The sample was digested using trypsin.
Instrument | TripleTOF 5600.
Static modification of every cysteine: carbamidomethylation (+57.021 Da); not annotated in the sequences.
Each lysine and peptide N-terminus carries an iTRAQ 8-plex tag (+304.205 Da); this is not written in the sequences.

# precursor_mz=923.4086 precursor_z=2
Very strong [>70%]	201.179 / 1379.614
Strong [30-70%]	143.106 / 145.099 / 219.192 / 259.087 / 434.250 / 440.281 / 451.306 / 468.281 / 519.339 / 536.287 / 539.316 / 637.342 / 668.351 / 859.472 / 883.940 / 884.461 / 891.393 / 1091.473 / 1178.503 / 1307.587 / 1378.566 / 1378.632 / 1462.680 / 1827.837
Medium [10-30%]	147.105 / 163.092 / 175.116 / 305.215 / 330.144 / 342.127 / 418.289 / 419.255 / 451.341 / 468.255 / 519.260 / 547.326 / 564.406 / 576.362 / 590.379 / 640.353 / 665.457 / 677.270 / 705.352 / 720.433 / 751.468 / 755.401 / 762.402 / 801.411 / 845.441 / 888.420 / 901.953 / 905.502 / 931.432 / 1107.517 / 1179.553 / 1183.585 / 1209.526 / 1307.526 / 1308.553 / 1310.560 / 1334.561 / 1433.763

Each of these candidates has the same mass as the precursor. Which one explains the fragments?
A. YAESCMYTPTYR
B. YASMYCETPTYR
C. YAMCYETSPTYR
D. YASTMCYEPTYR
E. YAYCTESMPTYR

Answer A: YAESCMYTPTYR. Matching the b and y ions to the spectrum gives 14 for A, 9 for B, 7 for C, 7 for D and 7 for E.

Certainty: 0.99
Marked peaks: 440.28 a1+ | 468.28 b1+ | 536.29 y4+ | 1378.57 y11+ | 668.35 b3+ | 539.32 b2+ | 1178.50 y9+ | 1091.47 y8+ | 637.34 y5+ | 175.12 y1+ | 931.43 y7+ | 519.26 y4-NH3+ | 305.22 intact tag | 1209.53 b7+ | 1310.56 b8+ | 1307.53 y10+ | 755.40 b4+ | 640.35 a3+